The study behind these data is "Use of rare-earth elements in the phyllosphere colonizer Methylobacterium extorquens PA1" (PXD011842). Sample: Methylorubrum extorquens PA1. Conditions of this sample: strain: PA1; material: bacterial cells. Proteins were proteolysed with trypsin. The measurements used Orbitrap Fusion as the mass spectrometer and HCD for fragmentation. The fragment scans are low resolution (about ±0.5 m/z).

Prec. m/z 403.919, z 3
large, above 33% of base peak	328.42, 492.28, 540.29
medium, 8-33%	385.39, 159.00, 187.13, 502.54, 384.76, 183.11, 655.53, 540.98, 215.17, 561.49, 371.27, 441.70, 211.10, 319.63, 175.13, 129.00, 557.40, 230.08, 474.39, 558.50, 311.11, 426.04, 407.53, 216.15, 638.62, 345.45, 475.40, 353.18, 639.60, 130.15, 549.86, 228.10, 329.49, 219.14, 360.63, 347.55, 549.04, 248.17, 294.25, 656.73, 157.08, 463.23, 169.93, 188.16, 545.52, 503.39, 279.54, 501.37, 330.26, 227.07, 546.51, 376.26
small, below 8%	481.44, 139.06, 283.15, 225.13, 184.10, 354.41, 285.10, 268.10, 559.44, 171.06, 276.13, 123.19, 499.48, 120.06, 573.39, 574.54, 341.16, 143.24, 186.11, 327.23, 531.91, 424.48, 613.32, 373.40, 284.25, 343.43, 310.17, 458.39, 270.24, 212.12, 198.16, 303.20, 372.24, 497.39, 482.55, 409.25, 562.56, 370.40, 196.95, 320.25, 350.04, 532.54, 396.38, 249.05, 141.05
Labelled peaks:
328.42,y6^2
492.28,y9^2
384.76,y7^2
655.53,y6
441.70,y8^2
175.13,y1
228.10,b2
549.04,y10^2
656.73,y6+i
501.37,y4
Proposed peptide: LNTLLPGLGRR
ID confidence: near certain, 99%
Alternative assignments: none
Modifications: none
Molecular formula: C53H96N18O14
Calculated monoisotopic mass: 1208.7353 Da
Intensity explained: 24%
Organism: Methylorubrum extorquens